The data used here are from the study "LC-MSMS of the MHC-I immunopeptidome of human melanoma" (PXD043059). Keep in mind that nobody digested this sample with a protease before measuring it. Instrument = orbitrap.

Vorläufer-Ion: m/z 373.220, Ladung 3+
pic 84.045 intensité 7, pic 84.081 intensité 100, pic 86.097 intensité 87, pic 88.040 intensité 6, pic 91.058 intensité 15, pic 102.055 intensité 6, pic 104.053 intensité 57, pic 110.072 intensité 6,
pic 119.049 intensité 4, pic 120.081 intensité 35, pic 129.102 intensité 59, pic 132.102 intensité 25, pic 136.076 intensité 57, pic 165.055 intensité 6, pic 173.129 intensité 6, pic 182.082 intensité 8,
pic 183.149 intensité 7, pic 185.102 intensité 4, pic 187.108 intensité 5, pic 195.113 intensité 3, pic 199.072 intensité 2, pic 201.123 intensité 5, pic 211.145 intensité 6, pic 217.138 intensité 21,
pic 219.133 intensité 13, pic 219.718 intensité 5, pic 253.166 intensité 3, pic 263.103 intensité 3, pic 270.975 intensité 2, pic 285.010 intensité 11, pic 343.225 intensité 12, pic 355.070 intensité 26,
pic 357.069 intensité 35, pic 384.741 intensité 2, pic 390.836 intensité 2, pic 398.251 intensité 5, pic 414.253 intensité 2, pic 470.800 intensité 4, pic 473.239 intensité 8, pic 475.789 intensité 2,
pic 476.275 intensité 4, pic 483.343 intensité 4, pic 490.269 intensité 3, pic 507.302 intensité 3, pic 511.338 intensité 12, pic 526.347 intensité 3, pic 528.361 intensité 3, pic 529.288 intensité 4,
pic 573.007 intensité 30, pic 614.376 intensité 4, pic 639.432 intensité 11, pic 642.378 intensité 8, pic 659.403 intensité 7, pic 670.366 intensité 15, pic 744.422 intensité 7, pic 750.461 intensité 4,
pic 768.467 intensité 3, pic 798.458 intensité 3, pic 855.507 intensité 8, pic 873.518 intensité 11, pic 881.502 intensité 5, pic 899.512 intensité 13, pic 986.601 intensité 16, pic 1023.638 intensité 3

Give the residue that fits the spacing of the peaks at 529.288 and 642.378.
Gap: 113.090 | Match: leucine or isoleucine (L/I) | Residue mass: 113.084

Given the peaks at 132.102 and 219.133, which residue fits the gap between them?
Observed 87.031, residue mass 87.032, matched to serine (S).

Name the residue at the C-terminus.
Leucine or isoleucine (L/I).

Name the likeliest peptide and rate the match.
MIRQLKESL (very strong, 99%)

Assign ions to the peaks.
* 132.102 = y1
* 219.133 = y2
* 476.275 = y4
* 873.518 = y7
* 986.601 = y8
* 201.123 = b3++
* 529.288 = b4
* 642.378 = b5
* 899.512 = b7
* 855.507 = y7-H2O
* 881.502 = b7-H2O
* 217.138 = a2
* 398.251 = internal IRQ
* 511.338 = internal IRQL
* 526.347 = internal RQLK
* 84.045 = immonium E-H2O
* 84.081 = immonium K-NH3
* 86.097 = immonium L/I
* 102.055 = immonium E
* 104.053 = immonium M

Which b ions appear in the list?
b3, b4, b5 and b7.

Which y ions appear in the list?
y1, y2, y4, y7 and y8.